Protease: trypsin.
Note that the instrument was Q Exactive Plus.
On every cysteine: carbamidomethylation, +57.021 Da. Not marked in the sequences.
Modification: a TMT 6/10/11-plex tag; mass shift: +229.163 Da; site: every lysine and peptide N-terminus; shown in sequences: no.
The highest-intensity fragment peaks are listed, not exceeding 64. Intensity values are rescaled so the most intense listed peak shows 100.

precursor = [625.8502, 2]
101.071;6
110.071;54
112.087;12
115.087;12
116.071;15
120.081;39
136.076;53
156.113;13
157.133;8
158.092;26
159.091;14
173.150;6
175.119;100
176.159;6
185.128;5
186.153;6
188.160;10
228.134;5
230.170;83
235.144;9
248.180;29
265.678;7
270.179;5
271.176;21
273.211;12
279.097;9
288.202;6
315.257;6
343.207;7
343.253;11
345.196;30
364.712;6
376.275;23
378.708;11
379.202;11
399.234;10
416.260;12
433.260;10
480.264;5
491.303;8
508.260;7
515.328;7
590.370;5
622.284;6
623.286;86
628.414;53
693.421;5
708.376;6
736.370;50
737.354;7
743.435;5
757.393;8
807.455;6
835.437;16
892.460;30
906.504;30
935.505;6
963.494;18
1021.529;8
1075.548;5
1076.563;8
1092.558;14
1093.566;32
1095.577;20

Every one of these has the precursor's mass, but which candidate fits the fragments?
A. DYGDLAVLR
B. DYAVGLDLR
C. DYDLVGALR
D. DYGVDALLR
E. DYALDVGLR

Option: C; peptide: DYDLVGALR.

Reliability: 0.99
Peak identities: 175.119 (y1) | 623.286 (b3) | 230.170 (intact tag) | 136.076 (Imm-Y) | 628.414 (y6) | 736.370 (b4) | 345.196 (b1) | 906.504 (y8) | 892.460 (b6) | 158.092 (y1-17) | 271.176 (y2-17) | 963.494 (b7) | 835.437 (b5) | 416.260 (y4) | 112.087 (Imm-R-17) | 399.234 (y4-17) | 279.097 (internal YD) | 157.133 (internal AL-28) | 508.260 (b2) | 515.328 (y5) | 708.376 (a4) | 935.505 (a7) | 288.202 (y2) | 743.435 (y7) | 270.179 (internal LVG) | 480.264 (a2) | 228.134 (internal VGA) | 185.128 (internal AL)